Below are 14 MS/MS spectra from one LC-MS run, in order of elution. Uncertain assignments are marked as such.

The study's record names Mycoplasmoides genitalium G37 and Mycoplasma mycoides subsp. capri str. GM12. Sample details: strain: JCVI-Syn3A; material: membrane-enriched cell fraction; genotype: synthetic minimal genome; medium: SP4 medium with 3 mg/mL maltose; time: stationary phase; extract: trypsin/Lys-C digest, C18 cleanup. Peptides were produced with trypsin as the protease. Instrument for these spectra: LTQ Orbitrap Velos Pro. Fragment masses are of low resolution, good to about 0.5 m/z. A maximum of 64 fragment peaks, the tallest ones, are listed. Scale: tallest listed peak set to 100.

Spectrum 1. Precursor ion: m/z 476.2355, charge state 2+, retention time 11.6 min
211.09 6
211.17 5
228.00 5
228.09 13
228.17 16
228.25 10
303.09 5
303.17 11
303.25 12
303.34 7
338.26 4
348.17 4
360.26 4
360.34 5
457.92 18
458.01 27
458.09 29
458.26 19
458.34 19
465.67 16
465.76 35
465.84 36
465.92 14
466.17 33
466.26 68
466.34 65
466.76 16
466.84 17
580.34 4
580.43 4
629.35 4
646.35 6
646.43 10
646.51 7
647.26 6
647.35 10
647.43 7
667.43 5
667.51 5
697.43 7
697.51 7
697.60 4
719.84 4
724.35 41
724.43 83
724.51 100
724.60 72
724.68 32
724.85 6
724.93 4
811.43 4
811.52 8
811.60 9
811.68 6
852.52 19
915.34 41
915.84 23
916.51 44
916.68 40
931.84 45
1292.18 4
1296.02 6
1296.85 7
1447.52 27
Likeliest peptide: VQGSNQYR [0.90]
Modifications: none | Cleavages seen: 6 of 7 | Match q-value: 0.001
Identified fragments:
ion	m/z
b2-NH3+	211.09
b2+	228.17
y2+	338.26
a5+	458.26
y3+	466.26
y4+	580.34
y5+	667.43
y6+	724.51
y7+	852.52

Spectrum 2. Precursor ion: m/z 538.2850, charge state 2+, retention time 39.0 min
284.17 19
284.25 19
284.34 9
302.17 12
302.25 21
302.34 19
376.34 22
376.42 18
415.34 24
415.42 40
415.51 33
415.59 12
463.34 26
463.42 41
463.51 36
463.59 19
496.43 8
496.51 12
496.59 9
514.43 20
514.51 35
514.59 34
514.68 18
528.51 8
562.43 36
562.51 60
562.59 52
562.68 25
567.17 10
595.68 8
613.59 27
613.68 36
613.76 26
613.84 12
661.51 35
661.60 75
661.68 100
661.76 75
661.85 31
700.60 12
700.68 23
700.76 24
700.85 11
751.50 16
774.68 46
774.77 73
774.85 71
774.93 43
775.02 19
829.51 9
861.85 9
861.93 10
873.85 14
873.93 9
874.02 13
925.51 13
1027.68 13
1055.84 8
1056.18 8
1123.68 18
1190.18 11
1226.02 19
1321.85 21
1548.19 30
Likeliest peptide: DSVIVVSNDK [0.90]
Modifications: none | Cleavages seen: 6 of 9 | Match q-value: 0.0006
Identified fragments:
ion	m/z
b3-H2O+	284.25
b3+	302.25
y3+	376.34
b4+	415.42
y4+	463.42
b5-H2O+	496.51
b5+	514.51
y5+	562.51
b6-H2O+	595.68
b6+	613.68
y6+	661.68
b7+	700.76
y7+	774.77
y8+	873.85

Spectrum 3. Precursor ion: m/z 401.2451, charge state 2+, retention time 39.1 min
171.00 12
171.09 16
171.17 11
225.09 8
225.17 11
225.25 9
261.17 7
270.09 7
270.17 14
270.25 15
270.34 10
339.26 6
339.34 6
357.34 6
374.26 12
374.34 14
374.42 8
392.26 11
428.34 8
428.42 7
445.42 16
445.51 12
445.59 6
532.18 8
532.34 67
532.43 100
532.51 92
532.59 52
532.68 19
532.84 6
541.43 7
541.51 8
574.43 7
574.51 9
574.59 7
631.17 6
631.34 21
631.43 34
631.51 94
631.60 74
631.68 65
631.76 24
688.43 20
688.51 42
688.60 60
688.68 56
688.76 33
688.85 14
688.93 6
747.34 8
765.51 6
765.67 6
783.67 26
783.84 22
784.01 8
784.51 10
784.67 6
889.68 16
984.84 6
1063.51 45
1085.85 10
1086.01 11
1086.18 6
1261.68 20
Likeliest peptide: LGVSAINK [0.90]
Modifications: none | Cleavages seen: 6 of 7 | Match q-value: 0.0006
Identified fragments:
ion	m/z
b2+	171.09
y2+	261.17
b3+	270.25
b4-H2O+	339.34
y3+	374.34
p-H2O++	392.26
y4+	445.42
y5+	532.43
b6+	541.51
y6+	631.51
y7+	688.60

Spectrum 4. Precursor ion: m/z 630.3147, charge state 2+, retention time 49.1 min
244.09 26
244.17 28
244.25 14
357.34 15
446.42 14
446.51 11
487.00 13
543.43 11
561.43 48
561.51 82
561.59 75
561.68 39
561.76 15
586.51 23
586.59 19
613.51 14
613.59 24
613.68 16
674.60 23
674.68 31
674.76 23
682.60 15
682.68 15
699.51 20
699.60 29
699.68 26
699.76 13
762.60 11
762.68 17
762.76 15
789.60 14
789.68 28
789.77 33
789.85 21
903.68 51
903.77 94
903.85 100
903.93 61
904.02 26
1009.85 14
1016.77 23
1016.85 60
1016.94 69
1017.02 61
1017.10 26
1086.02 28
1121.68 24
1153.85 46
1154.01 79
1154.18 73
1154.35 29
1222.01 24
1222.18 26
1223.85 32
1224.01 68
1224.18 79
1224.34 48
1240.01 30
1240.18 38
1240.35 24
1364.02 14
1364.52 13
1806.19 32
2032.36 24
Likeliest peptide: DQINDLN[Deamidated]GTIR [0.85]
Modifications: deamidation on N7 | Cleavages seen: 6 of 10 | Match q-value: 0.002
Identified fragments:
ion	m/z
b2+	244.17
b3+	357.34
y4+	446.42
y5+	561.51
b5+	586.51
y6+	674.68
b6-NH3+	682.68
b6+	699.60
y7+	789.77
y8+	903.85
y9+	1016.94

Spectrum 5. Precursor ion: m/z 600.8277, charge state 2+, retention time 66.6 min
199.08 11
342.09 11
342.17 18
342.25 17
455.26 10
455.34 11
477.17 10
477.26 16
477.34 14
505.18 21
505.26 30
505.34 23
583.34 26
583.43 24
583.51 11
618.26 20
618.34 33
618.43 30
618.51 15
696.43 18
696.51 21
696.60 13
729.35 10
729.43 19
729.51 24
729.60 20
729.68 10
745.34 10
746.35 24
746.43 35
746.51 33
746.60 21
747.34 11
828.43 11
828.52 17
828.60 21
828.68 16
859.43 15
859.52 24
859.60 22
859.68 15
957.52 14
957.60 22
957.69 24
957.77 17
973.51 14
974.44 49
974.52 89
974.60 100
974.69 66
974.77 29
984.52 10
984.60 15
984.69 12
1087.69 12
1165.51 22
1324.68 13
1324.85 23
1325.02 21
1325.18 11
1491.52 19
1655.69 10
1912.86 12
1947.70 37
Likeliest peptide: LLN[Deamidated]LQIDQDK [0.99]
Modifications: deamidation on N3 | Cleavages seen: 6 of 9 | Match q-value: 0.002
Identified fragments:
ion	m/z
a2+	199.08
b3+	342.17
b4+	455.34
y4+	505.26
b5+	583.34
y5+	618.34
b6+	696.51
y6-NH3+	729.43
y6+	746.43
y7+	859.52
y8-NH3+	957.60
y8+	974.60
y9+	1087.69

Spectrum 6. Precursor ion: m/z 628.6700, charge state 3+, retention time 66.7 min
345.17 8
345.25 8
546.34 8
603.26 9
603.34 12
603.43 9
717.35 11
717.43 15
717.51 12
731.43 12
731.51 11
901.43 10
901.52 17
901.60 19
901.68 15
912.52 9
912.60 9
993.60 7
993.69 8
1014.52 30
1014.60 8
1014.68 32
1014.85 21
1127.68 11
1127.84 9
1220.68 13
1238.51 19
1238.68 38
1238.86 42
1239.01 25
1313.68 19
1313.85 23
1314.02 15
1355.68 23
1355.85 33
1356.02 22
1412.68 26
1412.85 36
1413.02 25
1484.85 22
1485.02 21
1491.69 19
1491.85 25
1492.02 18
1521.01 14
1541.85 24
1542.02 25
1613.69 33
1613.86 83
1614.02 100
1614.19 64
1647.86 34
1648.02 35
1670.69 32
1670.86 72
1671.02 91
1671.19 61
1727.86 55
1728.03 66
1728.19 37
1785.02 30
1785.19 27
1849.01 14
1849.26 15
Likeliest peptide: [Carbamidomethyl]-VNEEVEIIGLKEEPTK [0.20] or VNE[Carbamidomethyl]EVEIIGLKEEPTK [0.05] or VNEE[Carbamidomethyl]VEIIGLKEEPTK [0.05] or VNEEVE[Carbamidomethyl]IIGLKEEPTK [0.05]
Identified fragments, assuming the first:
ion	m/z
y3+	345.17
y5+	603.34
y6+	731.43
y8+	901.60
y9+	1014.68
y10+	1127.68
y12+	1355.85
y13+	1484.85
y14+	1614.02
y15+	1728.03

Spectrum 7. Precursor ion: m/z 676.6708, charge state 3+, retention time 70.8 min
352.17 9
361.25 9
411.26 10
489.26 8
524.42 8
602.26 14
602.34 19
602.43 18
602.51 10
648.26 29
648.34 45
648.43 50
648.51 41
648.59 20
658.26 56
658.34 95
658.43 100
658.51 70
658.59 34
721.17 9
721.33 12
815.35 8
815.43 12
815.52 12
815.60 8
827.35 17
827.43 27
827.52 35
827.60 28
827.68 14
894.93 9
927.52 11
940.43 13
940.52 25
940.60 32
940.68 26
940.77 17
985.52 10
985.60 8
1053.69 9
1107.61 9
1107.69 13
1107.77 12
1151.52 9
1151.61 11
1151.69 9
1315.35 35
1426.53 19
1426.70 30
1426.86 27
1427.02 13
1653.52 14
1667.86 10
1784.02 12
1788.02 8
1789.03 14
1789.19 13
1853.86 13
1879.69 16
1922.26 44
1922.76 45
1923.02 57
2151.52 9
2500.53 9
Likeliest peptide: STATDNQPAVDINVLQGER [0.70]
Identified fragments:
ion	m/z
y3+ or b4+	361.25
y4+	489.26
y5+	602.34
y7+	815.60
b18++	927.52
b10+	985.52
b14+	1426.70
y15+ or b16+	1667.86
b18+	1853.86

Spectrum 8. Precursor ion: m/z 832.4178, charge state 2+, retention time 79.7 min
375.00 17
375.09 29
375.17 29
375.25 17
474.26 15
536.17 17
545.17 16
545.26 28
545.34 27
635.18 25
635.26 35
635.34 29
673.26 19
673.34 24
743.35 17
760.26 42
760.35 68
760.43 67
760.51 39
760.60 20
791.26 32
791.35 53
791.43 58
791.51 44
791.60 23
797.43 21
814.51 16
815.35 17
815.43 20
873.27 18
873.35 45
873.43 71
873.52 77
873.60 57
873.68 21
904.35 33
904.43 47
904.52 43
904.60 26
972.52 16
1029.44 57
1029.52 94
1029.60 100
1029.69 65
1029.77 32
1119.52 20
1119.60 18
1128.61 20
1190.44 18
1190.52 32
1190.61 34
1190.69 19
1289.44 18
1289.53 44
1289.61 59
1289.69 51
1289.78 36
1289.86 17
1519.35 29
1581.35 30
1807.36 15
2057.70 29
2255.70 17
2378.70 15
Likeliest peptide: DAYDAVGVISQAVNNK [0.99]
Modifications: none | Cleavages seen: 9 of 15 | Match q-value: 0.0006
Identified fragments:
ion	m/z
y3+	375.09
y4+	474.26
b5+	536.17
y5+	545.26
b6+	635.26
y6+	673.34
y7-NH3+	743.35
y7+	760.35
b8+	791.43
y8+	873.52
b9+	904.43
y9+	972.52
y10+	1029.60
b11+	1119.52
y11+	1128.61
b12+	1190.61
b13+	1289.61

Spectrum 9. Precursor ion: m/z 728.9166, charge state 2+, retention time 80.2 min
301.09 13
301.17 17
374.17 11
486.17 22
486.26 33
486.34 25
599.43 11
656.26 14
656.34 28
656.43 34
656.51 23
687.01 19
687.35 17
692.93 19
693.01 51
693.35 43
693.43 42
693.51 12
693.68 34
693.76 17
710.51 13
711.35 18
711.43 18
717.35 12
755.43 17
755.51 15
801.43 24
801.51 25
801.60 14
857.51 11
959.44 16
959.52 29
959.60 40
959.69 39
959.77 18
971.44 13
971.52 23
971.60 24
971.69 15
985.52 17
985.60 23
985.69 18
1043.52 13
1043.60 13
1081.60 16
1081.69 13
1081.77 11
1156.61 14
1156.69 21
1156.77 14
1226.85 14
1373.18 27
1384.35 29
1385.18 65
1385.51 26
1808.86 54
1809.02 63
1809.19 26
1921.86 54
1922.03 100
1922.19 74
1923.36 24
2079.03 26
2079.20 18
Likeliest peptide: VLADVGFVGLPNAGK [0.45]
Identified fragments:
ion	m/z
y5+	486.26
y6+	599.43
y7+	656.43
y8+	755.43
b8+	801.51
y10+	959.60
b10+	971.60
y12-NH3+	1156.69

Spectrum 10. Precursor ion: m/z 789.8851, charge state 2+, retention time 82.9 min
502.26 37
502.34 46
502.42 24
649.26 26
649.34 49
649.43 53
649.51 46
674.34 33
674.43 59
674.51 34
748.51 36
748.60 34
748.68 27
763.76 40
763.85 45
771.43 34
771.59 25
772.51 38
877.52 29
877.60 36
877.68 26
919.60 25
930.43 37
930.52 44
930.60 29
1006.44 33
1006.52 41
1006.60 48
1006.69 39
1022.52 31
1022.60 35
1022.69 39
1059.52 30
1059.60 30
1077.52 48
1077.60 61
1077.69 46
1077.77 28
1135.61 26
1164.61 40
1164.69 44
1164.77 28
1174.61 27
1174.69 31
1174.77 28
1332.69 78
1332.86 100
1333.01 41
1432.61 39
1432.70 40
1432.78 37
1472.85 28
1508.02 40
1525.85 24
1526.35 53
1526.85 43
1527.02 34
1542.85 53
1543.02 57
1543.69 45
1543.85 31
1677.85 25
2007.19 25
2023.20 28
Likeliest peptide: ADDLSAEQ[Deamidated]VFNQIK [0.90]
Modifications: deamidation on Q8 | Cleavages seen: 8 of 13 | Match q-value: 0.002
Identified fragments:
ion	m/z
b5+ or y4+	502.26
y5+	649.43
y6+	748.51
y7+	877.60
b9+	930.52
y8+	1006.60
b10-H2O+ or y9-H2O+	1059.52
y9+	1077.60
y10+	1164.69
b11-NH3+	1174.61
b13+	1432.70
y13+	1508.02

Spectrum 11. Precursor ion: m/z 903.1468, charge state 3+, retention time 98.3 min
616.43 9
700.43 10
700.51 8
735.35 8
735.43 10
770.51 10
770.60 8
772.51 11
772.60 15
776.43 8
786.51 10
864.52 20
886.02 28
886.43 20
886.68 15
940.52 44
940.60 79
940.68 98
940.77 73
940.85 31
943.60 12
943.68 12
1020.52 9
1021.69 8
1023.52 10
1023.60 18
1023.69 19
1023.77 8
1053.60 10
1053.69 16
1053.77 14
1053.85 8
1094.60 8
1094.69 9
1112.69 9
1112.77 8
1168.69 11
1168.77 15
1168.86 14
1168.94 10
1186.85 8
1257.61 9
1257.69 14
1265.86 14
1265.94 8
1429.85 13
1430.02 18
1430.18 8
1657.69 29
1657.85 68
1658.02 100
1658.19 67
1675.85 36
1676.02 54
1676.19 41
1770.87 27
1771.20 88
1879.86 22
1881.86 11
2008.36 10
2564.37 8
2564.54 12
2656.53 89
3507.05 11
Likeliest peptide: LGTTNSVVSVIEGGQPIILENPEGQR [0.50]
Identified fragments:
ion	m/z
y6+	700.43
b16++	770.51
b8+	772.60
b19++ or b10-H2O+	940.52
b11-H2O+	1053.69
y10+	1168.77
b13+	1257.69
y11+	1265.86

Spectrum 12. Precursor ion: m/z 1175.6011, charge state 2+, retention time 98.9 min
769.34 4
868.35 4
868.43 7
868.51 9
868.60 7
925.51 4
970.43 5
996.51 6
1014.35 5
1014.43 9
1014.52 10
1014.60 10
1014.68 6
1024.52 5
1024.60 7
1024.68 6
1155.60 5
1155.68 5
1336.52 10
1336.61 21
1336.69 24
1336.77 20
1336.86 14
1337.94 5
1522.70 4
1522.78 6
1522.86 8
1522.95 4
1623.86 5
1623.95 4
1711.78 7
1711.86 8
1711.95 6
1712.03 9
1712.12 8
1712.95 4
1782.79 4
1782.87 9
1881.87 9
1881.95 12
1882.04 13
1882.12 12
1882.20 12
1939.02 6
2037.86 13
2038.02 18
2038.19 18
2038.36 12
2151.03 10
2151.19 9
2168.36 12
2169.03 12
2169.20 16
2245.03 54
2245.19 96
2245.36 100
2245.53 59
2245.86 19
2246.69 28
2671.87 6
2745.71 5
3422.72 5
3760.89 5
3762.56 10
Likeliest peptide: VTLIDGQTGEPFDKPIAVGVMY [0.90]
Modifications: none | Cleavages seen: 9 of 21 | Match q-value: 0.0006
Identified fragments:
ion	m/z
b9-NH3+	868.51
b10-H2O+	996.51
b10+	1014.60
y12+	1336.69
y14+	1522.86
y15+	1623.86
b16+	1712.03
b17+	1782.87
b18+	1882.04
b19+	1939.02
b20+	2038.02
b21-H2O+	2151.03
b21+	2169.03

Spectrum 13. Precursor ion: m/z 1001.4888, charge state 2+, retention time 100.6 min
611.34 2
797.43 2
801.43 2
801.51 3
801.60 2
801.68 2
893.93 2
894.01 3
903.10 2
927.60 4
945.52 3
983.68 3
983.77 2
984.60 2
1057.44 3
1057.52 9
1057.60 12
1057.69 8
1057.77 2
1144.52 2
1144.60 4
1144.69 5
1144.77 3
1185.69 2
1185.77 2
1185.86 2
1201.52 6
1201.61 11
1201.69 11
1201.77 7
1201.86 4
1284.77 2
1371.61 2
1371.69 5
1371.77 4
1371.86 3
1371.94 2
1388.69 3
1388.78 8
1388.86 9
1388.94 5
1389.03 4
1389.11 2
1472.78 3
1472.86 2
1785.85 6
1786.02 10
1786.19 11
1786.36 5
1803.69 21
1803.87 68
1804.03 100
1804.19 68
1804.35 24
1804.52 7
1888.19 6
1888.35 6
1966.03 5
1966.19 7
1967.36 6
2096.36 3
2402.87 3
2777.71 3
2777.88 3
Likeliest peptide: VVPSFTGLGSPYWDSFSR [0.90]
Modifications: none | Cleavages seen: 8 of 17 | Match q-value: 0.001
Identified fragments:
ion	m/z
y5+	611.34
y6+	797.43
b8+	801.51
b10-H2O+	927.60
b10+	945.52
y8+	1057.60
y9+	1144.69
y10+	1201.61
y12+	1371.69
y13+	1472.78
y16-H2O+	1786.02
y16+	1804.03

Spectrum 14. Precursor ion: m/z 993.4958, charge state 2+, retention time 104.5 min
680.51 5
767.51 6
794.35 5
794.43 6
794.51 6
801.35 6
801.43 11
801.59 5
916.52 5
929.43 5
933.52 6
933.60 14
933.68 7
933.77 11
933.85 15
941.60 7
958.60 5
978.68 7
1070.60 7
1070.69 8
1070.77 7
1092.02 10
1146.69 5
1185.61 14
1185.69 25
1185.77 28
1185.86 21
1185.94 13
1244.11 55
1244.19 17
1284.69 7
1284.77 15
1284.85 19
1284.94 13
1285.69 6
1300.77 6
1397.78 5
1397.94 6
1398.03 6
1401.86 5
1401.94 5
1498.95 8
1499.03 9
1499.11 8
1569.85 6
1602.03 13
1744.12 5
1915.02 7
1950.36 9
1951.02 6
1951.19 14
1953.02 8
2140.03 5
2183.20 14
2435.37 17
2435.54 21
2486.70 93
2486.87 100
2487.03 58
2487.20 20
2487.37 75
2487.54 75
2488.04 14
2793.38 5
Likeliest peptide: NQNMTLVDYLNQLYEK [0.70]
Identified fragments:
ion	m/z
y5+	680.51
y6+	794.43
b7+	801.43
b8+	916.52
y8+	1070.69
y9+	1185.77
y10+	1284.85
y11+	1397.94
y12+	1499.03
y14+	1744.12